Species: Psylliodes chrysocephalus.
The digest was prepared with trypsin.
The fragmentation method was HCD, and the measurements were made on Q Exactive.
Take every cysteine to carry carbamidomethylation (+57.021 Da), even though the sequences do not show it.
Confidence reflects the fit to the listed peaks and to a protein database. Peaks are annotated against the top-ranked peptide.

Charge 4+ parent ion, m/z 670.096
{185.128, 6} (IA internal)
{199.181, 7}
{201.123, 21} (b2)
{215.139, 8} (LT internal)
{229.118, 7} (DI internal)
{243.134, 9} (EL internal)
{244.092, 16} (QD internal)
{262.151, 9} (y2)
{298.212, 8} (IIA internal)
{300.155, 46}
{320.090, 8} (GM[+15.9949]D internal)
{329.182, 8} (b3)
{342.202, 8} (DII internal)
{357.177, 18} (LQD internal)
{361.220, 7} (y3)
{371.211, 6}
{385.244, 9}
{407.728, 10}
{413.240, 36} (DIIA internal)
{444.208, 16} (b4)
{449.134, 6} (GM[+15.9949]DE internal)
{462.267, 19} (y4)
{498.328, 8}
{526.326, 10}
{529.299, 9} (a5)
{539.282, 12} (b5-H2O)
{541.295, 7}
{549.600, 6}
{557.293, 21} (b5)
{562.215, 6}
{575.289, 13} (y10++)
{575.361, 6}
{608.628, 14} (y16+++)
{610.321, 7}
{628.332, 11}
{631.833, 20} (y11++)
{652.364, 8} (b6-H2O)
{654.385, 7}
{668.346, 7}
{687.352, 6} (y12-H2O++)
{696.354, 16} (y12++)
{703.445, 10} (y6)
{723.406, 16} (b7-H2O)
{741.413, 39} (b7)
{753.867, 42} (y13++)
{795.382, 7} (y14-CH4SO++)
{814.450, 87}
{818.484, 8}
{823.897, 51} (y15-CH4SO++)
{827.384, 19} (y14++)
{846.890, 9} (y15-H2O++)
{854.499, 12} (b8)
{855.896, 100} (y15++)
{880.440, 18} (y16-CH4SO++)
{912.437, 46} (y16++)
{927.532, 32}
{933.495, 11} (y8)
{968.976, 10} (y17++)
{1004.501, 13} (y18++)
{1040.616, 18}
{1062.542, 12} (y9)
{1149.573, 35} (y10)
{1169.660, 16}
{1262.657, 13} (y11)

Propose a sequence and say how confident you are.
SLQDIIAILGM[+15.9949]DELSEDDKLTVSR, 0.99